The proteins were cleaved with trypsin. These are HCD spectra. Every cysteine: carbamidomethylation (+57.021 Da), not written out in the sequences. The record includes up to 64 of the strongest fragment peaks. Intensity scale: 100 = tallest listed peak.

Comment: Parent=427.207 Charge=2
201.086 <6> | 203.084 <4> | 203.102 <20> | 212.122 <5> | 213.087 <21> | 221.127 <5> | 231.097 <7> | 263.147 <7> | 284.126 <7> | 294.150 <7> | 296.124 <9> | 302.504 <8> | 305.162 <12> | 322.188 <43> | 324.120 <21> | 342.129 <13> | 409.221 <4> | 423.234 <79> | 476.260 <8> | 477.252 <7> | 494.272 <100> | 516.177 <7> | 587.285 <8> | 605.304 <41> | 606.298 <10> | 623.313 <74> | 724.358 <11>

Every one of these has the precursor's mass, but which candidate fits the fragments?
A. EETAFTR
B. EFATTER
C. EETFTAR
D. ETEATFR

The answer is ETEATFR, option D. Count the b and y ions that match: 3 for A, 1 for B, 2 for C and 6 for D.

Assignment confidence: confident
Ions assigned: [(201.09, "int(EA)"), (203.10, "a2"), (213.09, "b2-H2O"), (231.10, "b2"), (305.16, "y2-NH3"), (322.19, "y2"), (342.13, "b3-H2O"), (423.23, "y3"), (476.26, "y4-H2O"), (494.27, "y4"), (605.30, "y5-H2O"), (623.31, "y5"), (724.36, "y6")]